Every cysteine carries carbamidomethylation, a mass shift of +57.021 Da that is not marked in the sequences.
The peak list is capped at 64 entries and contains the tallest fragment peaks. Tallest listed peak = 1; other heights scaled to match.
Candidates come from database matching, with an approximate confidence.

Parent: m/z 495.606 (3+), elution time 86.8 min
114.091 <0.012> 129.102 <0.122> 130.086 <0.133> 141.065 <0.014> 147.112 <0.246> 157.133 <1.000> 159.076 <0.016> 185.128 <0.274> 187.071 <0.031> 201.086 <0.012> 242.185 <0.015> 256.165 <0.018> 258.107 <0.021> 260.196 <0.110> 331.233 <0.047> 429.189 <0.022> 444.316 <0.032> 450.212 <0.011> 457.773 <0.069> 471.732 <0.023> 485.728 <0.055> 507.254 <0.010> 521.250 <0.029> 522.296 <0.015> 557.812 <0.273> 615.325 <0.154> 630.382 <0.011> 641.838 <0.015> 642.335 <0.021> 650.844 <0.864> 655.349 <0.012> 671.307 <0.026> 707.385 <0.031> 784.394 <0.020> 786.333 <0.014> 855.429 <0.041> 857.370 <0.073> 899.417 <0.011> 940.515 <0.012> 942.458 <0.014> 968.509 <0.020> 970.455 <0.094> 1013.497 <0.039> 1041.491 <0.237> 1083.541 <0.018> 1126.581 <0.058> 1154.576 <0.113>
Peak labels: 129.102: y1-18, 130.086: y1-17, 147.112: y1, 157.133: a2, 159.076: AD-28 internal, 185.128: b2, 187.071: AD internal, 201.086: AE internal, 242.185: y2-18, 256.165: b3, 258.107: EQ internal, 260.196: y2, 331.233: y3, 444.316: y4, 457.773: y8^2+, 521.250: b10^2+, 522.296: y9^2+, 557.812: y10^2+, 615.325: y11^2+, 630.382: y6, 641.838: y12-18^2+, 642.335: y12-17^2+, 650.844: y12^2+, 707.385: y13^2+, 855.429: b8, 1013.497: a10, 1041.491: b10, 1126.581: a11, 1154.576: b11
Call: AIADAEQRGELALK
Est. probability: 50%
Other candidates: AIADAEQRGELAIK (50%)
Measured neutral mass: 1483.796 Da

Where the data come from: This sample is of Homo sapiens origin. Recorded for this sample: material: colorectal tissue, microdissected cells (FFPE); clinical group: normal mucosa. Fragmentation | HCD.